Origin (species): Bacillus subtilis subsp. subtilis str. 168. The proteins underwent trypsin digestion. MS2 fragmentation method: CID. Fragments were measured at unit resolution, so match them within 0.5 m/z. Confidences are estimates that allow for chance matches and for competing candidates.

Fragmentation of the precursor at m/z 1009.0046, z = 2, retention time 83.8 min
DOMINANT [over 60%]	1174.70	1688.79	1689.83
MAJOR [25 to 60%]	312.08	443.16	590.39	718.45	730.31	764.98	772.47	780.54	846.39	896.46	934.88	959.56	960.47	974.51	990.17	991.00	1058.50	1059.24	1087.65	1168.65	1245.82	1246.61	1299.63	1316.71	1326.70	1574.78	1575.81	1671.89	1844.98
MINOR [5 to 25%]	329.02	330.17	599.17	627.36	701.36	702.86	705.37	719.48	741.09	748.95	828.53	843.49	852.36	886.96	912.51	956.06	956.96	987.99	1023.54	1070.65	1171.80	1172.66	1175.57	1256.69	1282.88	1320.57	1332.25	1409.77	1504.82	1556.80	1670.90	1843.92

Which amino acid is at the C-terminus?
Arginine (R)

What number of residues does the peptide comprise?
18 residues long.

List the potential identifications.
LLSEEEAASQIQQFNPGR
Match confidence: 99%
Close rivals: none

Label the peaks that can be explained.
329.02 = y3; 590.39 = y5; 718.45 = y6; 846.39 = y7; 959.56 = y8; 1087.65 = y9; 1174.70 = y10; 1245.82 = y11; 1316.71 = y12; 1574.78 = y14; 852.36 = y15(2+); 701.36 = b6; 772.47 = b7; 843.49 = b8; 1058.50 = b10; 1171.80 = b11; 1299.63 = b12; 1688.79 = b15; 312.08 = y3-NH3; 828.53 = y7-H2O; 1070.65 = y9-NH3; 886.96 = y16-H2O(2+); 912.51 = b9-H2O; 1409.77 = b13-H2O; 1670.90 = b15-H2O; 443.16 = y4 or b4; 1556.80 = b14-H2O or y14-H2O; 719.48 = y6 iso1; 1175.57 = y10 iso1; 1575.81 = y14 iso1; 1689.83 = b15 iso1

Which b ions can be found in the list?
b6, b7, b8, b10, b11, b12 and b15.

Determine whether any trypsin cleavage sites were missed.
It has none.

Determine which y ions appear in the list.
y3, y5, y6, y7, y8, y9, y10, y11, y12, y14 and y15.

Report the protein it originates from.
Surfactin synthase subunit 1 (srfAA, P27206), residues 1481 to 1498.